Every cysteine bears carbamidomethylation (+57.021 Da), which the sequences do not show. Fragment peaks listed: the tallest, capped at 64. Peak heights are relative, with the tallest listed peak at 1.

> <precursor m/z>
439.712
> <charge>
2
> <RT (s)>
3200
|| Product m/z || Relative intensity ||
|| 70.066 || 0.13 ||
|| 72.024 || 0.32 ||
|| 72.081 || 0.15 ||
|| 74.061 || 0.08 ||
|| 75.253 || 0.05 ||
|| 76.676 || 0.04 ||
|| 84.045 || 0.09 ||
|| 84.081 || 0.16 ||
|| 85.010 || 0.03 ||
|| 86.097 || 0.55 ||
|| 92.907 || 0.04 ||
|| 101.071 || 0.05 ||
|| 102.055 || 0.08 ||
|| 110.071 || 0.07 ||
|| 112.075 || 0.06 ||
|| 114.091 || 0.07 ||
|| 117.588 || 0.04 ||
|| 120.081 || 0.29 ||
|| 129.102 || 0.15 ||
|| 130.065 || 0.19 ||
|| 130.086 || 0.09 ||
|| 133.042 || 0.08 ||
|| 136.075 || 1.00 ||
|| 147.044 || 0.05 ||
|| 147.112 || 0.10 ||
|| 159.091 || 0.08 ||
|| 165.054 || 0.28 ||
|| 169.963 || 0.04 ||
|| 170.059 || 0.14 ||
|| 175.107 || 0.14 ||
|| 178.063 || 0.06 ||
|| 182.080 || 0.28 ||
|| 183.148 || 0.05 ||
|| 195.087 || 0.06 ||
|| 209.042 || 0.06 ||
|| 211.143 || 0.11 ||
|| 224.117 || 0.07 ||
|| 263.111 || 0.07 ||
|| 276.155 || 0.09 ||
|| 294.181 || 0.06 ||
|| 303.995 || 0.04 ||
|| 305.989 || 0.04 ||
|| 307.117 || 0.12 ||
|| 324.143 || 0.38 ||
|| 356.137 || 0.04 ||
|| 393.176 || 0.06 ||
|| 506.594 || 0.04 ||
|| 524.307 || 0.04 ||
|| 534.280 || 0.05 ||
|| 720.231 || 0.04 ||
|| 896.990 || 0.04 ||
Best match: TSEEREK (confidence 0.90)
PTMs: none | Molecular formula: C34H59N11O16 | Calculated monoisotopic mass: 877.4141 Da | Bond coverage: 2 of 6 | Source protein: Pyruvate, phosphate dikinase (ppdK, A0A0K2GF53) | Order not shown by the fragments: T1-R5
Assignments: 74.061 -> a1 | 84.045 -> immonium E-H2O | 84.081 -> immonium K-NH3 | 102.055 -> immonium E | 129.102 -> y1-H2O | 130.086 -> y1-NH3 | 147.112 -> y1 | 276.155 -> y2

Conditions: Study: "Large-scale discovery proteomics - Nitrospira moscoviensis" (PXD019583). Taxon: Nitrospira moscoviensis. Recorded for this sample: run type: fraction series; strain: M-1; genome: NZ_CP011801.1; material: cells; medium: NOB mineral salts medium with nitrite; setting: membrane bioreactor, steady state; extract: soluble protein fraction, high pH reversed-phase fractionated; fraction: high pH fraction 5. The digesting enzyme was trypsin. Acquired on Q Exactive.